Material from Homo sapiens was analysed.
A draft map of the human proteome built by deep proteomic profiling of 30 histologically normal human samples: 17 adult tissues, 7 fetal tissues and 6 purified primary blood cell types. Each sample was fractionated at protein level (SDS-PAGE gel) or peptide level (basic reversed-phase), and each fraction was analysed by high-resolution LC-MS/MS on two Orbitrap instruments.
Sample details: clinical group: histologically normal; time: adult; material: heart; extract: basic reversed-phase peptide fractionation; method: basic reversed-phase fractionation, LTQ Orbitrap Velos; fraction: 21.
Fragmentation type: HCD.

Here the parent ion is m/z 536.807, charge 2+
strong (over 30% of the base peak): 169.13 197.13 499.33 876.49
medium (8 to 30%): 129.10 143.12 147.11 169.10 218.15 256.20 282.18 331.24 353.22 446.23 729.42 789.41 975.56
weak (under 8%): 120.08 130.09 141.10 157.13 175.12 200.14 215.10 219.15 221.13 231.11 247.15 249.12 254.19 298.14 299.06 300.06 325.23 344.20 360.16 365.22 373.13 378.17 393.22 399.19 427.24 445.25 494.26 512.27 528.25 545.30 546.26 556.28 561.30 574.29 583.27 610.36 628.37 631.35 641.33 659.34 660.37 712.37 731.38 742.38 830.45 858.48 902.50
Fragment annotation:
y1 +K 147.11
y2 +A 218.15
y3 +I 331.24
y5 +PA 499.33
y6 +E 628.37
y7 +T 729.42
y8 +F 876.49
y9 +V 975.56
b2 +PV 197.13
b3 +F 344.20
b4 +T 445.25
b5 +E 574.29
b7 +PA 742.38
y1-H2O 129.10
y1-NH3 130.09
y2-H2O 200.14
y6-H2O 610.36
y8-H2O 858.48
b4-H2O 427.24
b5-H2O 556.28
a2 169.13
int(PA-CO) 141.10
int(PA) 169.10
int(VF-CO) 219.15
int(FT-CO) 221.13
int(FT-H2O) 231.11
int(VF) 247.15
int(FT) 249.12
int(PAI) 282.18
int(EPA) 298.14
int(PAIA) 353.22
int(FTE-H2O) 360.16
int(FTE) 378.17
int(TEPA) 399.19
imm F 120.08
What it could be: {"PVFTEPAIAK": "confident, 99%"}
PTMs: none | Theoretical neutral mass: 1071.5964 Da | Matched intensity: 78% | Bonds covered: 8 of 9 | From protein: Titin (TTN, Q8WZ42) | Protein's organism: Homo sapiens | Precursor neutral mass: 1071.599 Da